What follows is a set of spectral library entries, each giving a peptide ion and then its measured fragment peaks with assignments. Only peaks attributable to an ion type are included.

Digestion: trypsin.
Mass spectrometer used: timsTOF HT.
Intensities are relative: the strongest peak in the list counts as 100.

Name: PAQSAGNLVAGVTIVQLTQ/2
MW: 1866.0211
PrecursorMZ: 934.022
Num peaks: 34
361.208 21 y3
384.187 7 b4
442.265 17 int(TIVQ)
455.225 6 b5
471.248 11 y4-H2O
489.266 37 y4
570.324 5 y5-H2O
588.338 18 y5
609.263 6 b7-NH3
626.291 10 b7
701.414 10 y6
722.348 8 b8-NH3
739.375 32 b8
802.472 22 y7
820.422 14 b9-H2O
821.406 8 b9-NH3
838.443 47 b9
883.524 12 y8-H2O
909.480 45 b10
958.555 9 y9
966.494 10 b11
1029.598 19 y10
1048.550 6 b12-NH3
1065.565 43 b12
1148.602 21 b13-H2O
1166.623 28 b13
1261.690 100 b14-H2O
1279.701 41 b14
1378.760 8 b15
1506.820 25 b16
1602.891 11 b17-NH3
1619.913 100 b17
1720.970 52 b18
1867.039 12 precursor
Conf.: confident

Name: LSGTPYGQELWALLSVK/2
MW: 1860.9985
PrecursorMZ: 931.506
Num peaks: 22
333.212 1 y3
341.180 2 b4-H2O
359.192 3 b4
446.293 4 y4
521.298 4 y9-NH3²⁺
559.384 1 y5
601.304 1 b6-H2O
619.310 2 b6
630.421 3 y6
743.900 1 y13-NH3²⁺
744.400 2 y13-NH3²⁺ 13C
816.488 2 y7
922.484 4 precursor-H2O²⁺
933.437 3 b9
1041.598 5 y9-NH3
1058.621 3 y9
1503.824 37 y13
1604.866 3 y14
1643.893 2 y15-H2O
1661.888 7 y15
1748.920 1 y16
1862.011 100 precursor
Conf.: confident